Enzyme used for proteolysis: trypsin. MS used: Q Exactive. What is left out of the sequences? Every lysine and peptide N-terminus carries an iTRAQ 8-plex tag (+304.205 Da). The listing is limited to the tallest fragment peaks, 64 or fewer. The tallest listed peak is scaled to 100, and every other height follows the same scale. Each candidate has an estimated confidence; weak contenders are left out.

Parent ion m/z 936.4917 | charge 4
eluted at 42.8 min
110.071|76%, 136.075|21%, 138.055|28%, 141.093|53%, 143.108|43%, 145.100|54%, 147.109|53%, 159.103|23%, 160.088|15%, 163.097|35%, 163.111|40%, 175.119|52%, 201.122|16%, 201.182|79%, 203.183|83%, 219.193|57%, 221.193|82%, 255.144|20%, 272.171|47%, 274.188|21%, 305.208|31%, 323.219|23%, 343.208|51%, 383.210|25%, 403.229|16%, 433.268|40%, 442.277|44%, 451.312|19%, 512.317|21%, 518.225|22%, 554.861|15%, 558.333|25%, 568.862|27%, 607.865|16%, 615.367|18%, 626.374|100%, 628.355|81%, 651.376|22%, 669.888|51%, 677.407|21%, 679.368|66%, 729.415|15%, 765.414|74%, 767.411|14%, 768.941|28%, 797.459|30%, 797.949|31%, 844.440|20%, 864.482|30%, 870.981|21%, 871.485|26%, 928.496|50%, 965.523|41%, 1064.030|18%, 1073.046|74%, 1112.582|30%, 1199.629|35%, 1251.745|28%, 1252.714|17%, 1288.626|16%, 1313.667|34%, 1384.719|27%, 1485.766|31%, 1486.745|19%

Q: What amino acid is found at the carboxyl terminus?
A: Arginine (R).

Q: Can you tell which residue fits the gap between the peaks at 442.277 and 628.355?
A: Between the peaks lies a gap of 186.078, matching tryptophan (W), for which the residue mass is 186.079.

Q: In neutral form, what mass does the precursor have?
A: Subtract 1.00728 from the m/z and multiply the result by 4: 3741.938 Da.

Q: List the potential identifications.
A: QKTGLDSPTGFDSSDITANSFTVHWVAPR
Posterior probability: 0.99

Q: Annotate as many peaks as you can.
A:
110.071,imm(H)
175.119,y1
201.122,int(TV)
255.144,y2-17
272.171,y2
343.208,y3
383.210,y6^2
433.268,b1
442.277,y4
512.317,b4^2
518.225,int(PTGFD)
568.862,b5^2
626.374,b6^2
628.355,y5
669.888,b7^2
765.414,y6
768.941,b9^2
797.459,b10^2
864.482,y7
870.981,b11^2
871.485,b11^2 M+1
928.496,b12^2
965.523,y8
1064.030,b15-18^2
1073.046,b15^2
1112.582,y9
1199.629,y10
1251.745,b6
1313.667,y11
1384.719,y12
1485.766,y13

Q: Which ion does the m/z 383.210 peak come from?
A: Assignment for m/z 383.210: y6^2, i.e. the last 6 residues (HWVAPR), charge 2+.

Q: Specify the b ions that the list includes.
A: b1, b4, b5, b6, b7, b9, b10, b11, b12 and b15.

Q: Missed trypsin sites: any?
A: 1 in total, after K2.

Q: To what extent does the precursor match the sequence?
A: The calculated m/z equals 936.4876; accordingly, the error equals +4.4 ppm.